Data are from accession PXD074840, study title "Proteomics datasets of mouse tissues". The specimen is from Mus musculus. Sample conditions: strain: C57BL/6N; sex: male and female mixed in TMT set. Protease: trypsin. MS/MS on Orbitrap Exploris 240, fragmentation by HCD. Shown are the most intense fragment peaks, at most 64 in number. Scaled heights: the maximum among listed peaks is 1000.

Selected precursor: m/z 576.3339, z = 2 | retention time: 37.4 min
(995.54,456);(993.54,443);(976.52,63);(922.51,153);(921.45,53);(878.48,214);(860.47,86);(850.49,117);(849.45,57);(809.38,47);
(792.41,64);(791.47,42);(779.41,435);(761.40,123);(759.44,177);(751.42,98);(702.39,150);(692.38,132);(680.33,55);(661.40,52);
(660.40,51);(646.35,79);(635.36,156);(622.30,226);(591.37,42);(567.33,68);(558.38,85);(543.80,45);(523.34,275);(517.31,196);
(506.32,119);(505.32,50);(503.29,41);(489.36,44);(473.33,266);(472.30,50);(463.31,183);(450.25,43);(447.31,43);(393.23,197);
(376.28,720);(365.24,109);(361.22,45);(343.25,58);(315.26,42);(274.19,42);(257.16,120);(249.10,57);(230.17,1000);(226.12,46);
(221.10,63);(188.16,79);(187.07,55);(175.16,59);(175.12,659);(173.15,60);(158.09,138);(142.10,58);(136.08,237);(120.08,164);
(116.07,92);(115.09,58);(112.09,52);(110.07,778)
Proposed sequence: [TMT6plex]-YLEGSVVR
Conf.: 0.99
Next best: -
Mass error: -1.4 ppm; Cleavages seen: 7 of 7; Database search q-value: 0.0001; From protein: Sushi domain-containing protein 2 (Susd2, Q9DBX3); Protein positions: 738-745; Protein's organism: Mus musculus; Measured neutral mass: 1150.653 Da
Assignments: 230.17 intact tag, 175.12 y1, 779.41 b5, 136.08 Y immonium, 878.48 b6, 393.23 b1, 517.31 y5, 759.44 y7, 635.36 b3, 158.09 y1-NH3, 692.38 b4, 761.40 b5-H2O, 257.16 y2-NH3, 506.32 b2, 850.49 a6, 365.24 a1, 751.42 a5, 860.47 b6-H2O, 646.35 y6, 567.33 prec-H2O++, 112.09 R-NH3 immonium, 274.19 y2